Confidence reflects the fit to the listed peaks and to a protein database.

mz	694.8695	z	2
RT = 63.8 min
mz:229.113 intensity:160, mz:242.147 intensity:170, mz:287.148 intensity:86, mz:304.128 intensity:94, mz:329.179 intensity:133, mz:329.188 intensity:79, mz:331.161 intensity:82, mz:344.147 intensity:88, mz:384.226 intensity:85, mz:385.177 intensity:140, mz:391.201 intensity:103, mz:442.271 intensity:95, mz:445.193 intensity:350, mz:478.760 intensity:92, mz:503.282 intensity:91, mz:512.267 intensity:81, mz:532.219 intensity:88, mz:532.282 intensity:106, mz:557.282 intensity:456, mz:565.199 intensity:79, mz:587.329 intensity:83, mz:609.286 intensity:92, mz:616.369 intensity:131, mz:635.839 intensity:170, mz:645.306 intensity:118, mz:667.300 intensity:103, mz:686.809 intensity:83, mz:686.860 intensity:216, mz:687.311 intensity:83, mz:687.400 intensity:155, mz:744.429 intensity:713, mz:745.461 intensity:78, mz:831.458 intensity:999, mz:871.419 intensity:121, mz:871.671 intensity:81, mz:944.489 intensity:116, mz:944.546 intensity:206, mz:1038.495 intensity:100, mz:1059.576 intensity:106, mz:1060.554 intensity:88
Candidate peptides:
* TDLN[+0.9840]LSGALIQDK 99%
Modified residues: deamidation on N4
Precursor mass error: +3.6 ppm
Bond coverage: 7 of 12
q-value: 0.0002
Precursor neutral mass: 1387.724 Da
Order not fixed by the main ion series: T1-L3, I10-K13
Peak assignments: 503.282 = y(4)+ | 616.369 = y(5)+ | 687.400 = y(6)+ | 744.429 = y(7)+ | 831.458 = y(8)+ | 944.546 = y(9)+ | 1059.576 = y(10)+ | 445.193 = b(4)+ | 645.306 = b(6)+ | 635.839 = y(12)-NH3++ | 344.147 = internal-DLN[+0.9840]

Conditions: Material from Flavobacterium johnsoniae was analysed. Recorded for this sample: medium: CYE medium. Proteins were proteolysed with trypsin. Measured on timsTOF Pro.